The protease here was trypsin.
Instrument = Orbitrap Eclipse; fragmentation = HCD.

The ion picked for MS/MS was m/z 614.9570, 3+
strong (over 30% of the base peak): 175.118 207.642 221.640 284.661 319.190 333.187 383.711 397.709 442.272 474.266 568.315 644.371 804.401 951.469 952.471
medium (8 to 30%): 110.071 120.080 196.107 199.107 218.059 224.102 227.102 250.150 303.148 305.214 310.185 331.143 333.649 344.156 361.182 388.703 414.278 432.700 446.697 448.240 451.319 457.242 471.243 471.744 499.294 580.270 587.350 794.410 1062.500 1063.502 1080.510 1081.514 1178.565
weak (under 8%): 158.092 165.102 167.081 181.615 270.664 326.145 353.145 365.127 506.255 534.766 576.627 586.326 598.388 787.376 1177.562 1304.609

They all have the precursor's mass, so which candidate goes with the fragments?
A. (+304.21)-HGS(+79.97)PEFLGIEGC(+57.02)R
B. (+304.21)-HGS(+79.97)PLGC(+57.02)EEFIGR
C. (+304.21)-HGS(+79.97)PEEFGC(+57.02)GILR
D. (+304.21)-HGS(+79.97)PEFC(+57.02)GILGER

D, which is (+304.21)-HGS(+79.97)PEFC(+57.02)GILGER.

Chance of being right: 99%
What each peak is: b3-H3PO4 at 568.315, b3-H3PO4²⁺ at 284.661, y6 at 644.371, b5-H3PO4²⁺ at 397.709, y7 at 804.401, b4-H3PO4²⁺ at 333.187, b1 at 442.272, y8 at 951.469, y4 at 474.266, b1²⁺ at 221.640, y1 at 175.118, y3 at 361.182, internal PE at 227.102, a1 at 414.278, y4-NH3 at 457.242, immonium F at 120.080, internal C(+57.02)GI at 331.143, b5²⁺ at 446.697, b3²⁺ at 333.649, b6-H3PO4²⁺ iso1 at 471.744, intact tag at 305.214, internal PE-CO at 199.107, b6-H3PO4²⁺ at 471.243, y3-NH3 at 344.156, y9-H2O at 1062.500, b5-H3PO4 at 794.410, b2 at 499.294, b2²⁺ at 250.150, y5 at 587.350, internal C(+57.02)G at 218.059, y9 at 1080.510, immonium H at 110.071, y1-NH3 at 158.092, internal FC(+57.02)G at 365.127, y10 at 1177.562, y7-NH3 at 787.376